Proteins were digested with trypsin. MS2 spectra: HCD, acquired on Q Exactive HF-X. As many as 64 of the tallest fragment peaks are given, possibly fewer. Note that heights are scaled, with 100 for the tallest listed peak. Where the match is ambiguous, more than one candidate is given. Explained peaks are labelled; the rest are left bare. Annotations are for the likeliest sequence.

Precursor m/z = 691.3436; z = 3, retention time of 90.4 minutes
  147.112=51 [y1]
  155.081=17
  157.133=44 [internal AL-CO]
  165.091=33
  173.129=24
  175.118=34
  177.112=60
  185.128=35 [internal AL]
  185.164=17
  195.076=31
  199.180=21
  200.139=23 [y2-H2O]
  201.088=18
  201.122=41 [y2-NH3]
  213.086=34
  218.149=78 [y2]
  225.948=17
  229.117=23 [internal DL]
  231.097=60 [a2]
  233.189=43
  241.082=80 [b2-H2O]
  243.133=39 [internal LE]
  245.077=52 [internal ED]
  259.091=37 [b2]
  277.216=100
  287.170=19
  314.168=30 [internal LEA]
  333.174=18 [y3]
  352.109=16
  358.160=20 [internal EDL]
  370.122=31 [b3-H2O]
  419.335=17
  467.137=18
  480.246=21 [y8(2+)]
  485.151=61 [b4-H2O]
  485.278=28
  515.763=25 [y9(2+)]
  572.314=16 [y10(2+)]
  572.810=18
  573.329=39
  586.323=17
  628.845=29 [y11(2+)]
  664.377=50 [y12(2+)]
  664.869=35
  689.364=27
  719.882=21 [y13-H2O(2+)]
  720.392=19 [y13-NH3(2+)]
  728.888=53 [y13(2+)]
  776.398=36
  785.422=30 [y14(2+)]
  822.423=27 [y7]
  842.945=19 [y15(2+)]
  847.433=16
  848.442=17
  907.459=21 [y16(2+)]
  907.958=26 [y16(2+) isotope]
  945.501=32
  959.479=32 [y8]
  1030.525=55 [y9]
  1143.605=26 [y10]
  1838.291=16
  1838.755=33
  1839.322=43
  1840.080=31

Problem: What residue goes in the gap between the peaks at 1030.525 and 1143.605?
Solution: The match is leucine or isoleucine (L/I): gap 113.080, residue mass 113.084.

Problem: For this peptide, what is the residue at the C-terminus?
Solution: Lysine, symbol K.

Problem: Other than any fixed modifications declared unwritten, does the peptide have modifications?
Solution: None.

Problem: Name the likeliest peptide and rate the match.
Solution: EEEDLEALIAHFQTLDAK - confident

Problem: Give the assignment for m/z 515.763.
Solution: m/z 515.763 represents y9(2+), namely the last 9 residues (AHFQTLDAK), charge 2+.

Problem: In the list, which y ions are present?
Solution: y1, y2, y3, y7, y8, y9, y10, y11, y12, y13, y14, y15 and y16.

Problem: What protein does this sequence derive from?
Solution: Kelch domain-containing protein 4 (KLHDC4, Q8TBB5), residues 32 to 49.

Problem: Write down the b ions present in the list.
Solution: b2.